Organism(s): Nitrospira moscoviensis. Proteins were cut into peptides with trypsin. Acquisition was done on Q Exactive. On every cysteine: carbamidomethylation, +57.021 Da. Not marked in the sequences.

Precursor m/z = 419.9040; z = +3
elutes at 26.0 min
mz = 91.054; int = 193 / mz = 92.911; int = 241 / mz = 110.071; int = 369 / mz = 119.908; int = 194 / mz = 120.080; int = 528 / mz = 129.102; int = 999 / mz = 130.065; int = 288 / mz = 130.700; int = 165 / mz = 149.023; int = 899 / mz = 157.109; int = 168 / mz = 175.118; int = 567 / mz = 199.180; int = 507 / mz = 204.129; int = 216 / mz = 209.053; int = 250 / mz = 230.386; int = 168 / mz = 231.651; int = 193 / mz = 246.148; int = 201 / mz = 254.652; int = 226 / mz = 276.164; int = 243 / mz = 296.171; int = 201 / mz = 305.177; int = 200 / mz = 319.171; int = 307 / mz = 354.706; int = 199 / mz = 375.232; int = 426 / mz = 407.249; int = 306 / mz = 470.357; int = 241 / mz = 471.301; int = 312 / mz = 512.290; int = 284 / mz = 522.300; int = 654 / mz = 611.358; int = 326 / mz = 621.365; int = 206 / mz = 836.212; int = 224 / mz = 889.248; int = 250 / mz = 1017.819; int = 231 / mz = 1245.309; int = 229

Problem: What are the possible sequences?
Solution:
1. RLHTEVFVTR | very high

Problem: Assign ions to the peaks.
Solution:
110.071 immonium H
120.080 immonium F
157.109 y1-H2O
175.118 y1
204.129 b3^2
254.652 b4^2
276.164 y2
319.171 b5^2
375.232 y3
407.249 b3
522.300 y4
621.365 y5

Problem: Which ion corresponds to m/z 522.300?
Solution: The m/z 522.300 peak is y4, meaning the last 4 residues (FVTR), charge 1+.

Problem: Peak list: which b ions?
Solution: b3, b4 and b5.